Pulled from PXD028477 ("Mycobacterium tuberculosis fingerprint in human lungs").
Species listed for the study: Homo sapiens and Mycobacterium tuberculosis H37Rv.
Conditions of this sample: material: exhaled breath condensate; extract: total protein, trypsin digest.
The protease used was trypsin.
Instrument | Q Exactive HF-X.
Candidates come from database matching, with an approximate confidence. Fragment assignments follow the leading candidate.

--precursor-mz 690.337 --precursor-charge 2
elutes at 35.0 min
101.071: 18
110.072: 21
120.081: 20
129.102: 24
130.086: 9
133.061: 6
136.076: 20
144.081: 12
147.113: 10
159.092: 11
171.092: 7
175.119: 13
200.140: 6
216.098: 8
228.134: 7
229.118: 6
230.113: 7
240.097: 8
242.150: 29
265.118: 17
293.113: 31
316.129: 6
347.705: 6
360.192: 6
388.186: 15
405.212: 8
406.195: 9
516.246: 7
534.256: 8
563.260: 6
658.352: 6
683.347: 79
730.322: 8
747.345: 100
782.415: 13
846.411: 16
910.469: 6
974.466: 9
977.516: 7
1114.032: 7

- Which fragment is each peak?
  175.12	y1 +R
563.26	y5
747.35	y7 +PS
846.41	y8 +V
974.47	y9 +Q
293.11	b2 +EY
406.20	b3 +L
534.26	b4 +Q
683.35	y7-64
730.32	y7-17
782.42	y8-64
910.47	y9-64
388.19	b3-18
516.25	b4-18
265.12	a2
200.14	int QV-28
228.13	int QV
242.15	int LQ
405.21	int YLQ
101.07	imm. Q
136.08	imm. Y

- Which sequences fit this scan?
  EYLQVPSPSM(ox)GR, 0.90 or EYLQVPSP(ox)SMGR, 0.10